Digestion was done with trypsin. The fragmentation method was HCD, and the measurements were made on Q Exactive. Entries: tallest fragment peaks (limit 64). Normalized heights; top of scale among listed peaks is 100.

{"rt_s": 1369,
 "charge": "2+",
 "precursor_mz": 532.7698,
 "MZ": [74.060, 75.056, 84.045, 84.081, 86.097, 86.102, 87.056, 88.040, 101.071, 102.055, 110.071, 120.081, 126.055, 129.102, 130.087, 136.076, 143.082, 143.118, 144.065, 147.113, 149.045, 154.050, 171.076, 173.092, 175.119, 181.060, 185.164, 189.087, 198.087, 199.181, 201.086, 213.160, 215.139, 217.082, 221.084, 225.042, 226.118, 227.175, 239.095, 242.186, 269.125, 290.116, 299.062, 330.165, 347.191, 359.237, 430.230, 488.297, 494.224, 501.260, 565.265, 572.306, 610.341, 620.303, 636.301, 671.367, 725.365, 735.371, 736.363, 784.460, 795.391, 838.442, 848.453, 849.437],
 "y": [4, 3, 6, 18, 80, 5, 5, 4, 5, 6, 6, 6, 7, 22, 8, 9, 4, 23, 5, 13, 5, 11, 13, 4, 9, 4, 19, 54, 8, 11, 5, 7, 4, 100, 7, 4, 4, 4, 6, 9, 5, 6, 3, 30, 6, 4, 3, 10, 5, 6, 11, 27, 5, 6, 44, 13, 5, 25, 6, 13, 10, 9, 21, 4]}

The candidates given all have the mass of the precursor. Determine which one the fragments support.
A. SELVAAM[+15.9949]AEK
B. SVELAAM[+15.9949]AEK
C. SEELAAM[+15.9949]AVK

The answer is A. The b and y ions that match come to 9 for A, 5 for B and 3 for C.

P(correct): 99%
Fragment matches: 147.113 (y1), 347.191 (y3), 494.224 (y4), 565.265 (y5), 636.301 (y6), 735.371 (y7), 848.453 (y8), 217.082 (b2), 330.165 (b3), 129.102 (y1-H2O), 130.087 (y1-NH3), 430.230 (y4-CH4SO), 572.306 (y6-CH4SO), 671.367 (y7-CH4SO), 189.087 (a2), 143.082 (internal AA), 173.092 (internal AE-CO), 185.164 (internal LV-CO), 201.086 (internal AE), 213.160 (internal LV), 290.116 (internal AAM[+15.9949]), 84.045 (immonium E-H2O), 84.081 (immonium K-NH3), 86.097 (immonium L/I), 102.055 (immonium E)